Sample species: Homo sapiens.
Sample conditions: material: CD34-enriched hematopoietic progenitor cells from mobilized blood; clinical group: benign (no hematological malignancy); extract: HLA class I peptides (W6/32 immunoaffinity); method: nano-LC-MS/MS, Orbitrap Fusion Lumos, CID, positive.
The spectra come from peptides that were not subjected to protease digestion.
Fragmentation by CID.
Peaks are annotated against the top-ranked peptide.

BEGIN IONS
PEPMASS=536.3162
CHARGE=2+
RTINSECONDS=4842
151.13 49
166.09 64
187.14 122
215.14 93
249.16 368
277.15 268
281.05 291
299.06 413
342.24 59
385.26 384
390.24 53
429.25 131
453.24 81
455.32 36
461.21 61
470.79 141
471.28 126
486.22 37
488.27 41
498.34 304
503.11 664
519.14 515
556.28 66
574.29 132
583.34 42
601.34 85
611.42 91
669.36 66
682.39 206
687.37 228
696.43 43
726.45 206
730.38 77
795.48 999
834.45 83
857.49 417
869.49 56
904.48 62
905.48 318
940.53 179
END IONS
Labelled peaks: 682.39 [y6]; 795.48 [y7 +L]; 277.15 [b2 +YI]; 390.24 [b3 +L]; 869.49 [b7]; 940.53 [b8 +A]; 429.25 [b4-H2O]; 249.16 [a2]
Proposed sequence: YILGKFFAL (90%)
Molecular formula: C56H82N10O11 | Theoretical neutral mass: 1070.6165 Da | Precursor error: +1.3 ppm | Bond coverage: 4 of 8 | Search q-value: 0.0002 | From protein: Protein timeless homolog (TIMELESS, Q9UNS1) | Protein positions: 772-780 | Protein's organism: Homo sapiens
Probable second peptide in the scan: TLMDILPRI, charge 2, m/z 536.32; its peaks: 215.14 [b2]; 385.26 [y3]; 461.21 [b4]; 498.34 [y4]; 574.29 [b5]; 611.42 [y5]; 687.37 [b6]; 726.45 [y6]; 857.49 [y7]